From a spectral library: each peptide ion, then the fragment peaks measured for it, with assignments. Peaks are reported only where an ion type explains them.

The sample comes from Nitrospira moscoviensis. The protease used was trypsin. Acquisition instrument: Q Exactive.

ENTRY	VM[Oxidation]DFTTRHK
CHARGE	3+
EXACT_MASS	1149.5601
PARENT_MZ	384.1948
84.082=100% "imm. K-NH3"
101.108=6% "imm. K"
110.072=33% "imm. H"
112.087=12% "imm. R-NH3"
120.081=43% "imm. F"
129.103=70% "y1-H2O"
130.087=30% "y1-NH3"
147.113=26% "y1"
183.113=8% "b2-CH4SO"
247.111=3% "b2"
266.162=9% "y2-H2O"
284.171=7% "y2"
312.684=3% "y5-H2O^2+"
321.689=3% "y5^2+"
359.202=4% "int TTR"
386.216=8% "y6-H2O^2+"
395.222=7% "y6^2+"
410.139=4% "int M[Oxidation]DF"
452.736=5% "y7^2+"
494.256=8% "y8-CH4SO^2+"
523.309=5% "y4-H2O"
526.259=5% "y8^2+"
541.325=12% "y4"
624.357=9% "y5-H2O"
625.349=5% "y5-NH3"
642.369=26% "y5"
789.438=11% "y6"
Confidence: 0.99